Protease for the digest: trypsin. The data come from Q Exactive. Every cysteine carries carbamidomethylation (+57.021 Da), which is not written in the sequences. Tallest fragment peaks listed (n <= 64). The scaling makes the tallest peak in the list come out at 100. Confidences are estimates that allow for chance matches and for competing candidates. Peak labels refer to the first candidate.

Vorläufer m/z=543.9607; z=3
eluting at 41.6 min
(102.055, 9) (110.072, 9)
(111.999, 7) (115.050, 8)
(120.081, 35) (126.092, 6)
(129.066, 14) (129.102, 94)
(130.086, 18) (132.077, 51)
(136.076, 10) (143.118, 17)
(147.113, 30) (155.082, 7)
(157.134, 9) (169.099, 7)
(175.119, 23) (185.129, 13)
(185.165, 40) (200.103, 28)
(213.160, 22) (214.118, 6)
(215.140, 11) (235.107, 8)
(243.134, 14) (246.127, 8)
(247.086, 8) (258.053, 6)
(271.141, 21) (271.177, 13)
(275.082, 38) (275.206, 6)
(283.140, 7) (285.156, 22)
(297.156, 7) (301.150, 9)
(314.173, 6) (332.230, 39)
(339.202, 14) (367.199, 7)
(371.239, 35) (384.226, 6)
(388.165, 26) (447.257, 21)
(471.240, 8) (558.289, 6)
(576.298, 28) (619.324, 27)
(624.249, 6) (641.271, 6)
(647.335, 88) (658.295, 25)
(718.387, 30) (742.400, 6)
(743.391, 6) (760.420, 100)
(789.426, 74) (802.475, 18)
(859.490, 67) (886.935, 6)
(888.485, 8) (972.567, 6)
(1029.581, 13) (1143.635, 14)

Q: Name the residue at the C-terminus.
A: Residue: lysine (K).

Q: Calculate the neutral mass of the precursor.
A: It is 1628.860 Da, since (m/z − 1.00728) × 3 gives that value.

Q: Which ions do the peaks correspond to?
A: y1 147.113 | y2 275.206 | y3 332.230 | y4 447.257 | y5 576.298 | y6 647.335 | y7 760.420 | y8 859.490 | y9 972.567 | y10 1029.581 | y11 1143.635 | b2 275.082 | b3 388.165 | b6 658.295 | y1-H2O 129.102 | y1-NH3 130.086 | y5-H2O 558.289 | y7-H2O 742.400 | y7-NH3 743.391 | b2-NH3 258.053 | b6-NH3 641.271 | a2 247.086 | internal LA-CO 157.134 | internal LA 185.129 | internal IV-CO 185.165 | internal IV 213.160 | internal VN 214.118 | internal VNG 271.141 | internal NGL 285.156 | internal DGK 301.150 | internal LAE 314.173 | internal IVNG 384.226 | E immonium 102.055

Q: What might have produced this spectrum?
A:
1. NCIVNGLVLAEDGKK (0.99)
Further peaks fit a co-eluting peptide: AGAVAVMALER, charge 2, m/z 544.30; its peaks: b2 129.066 | y1 175.119 | b3 200.103 | y5 619.324 | y6 718.387 | y7 789.426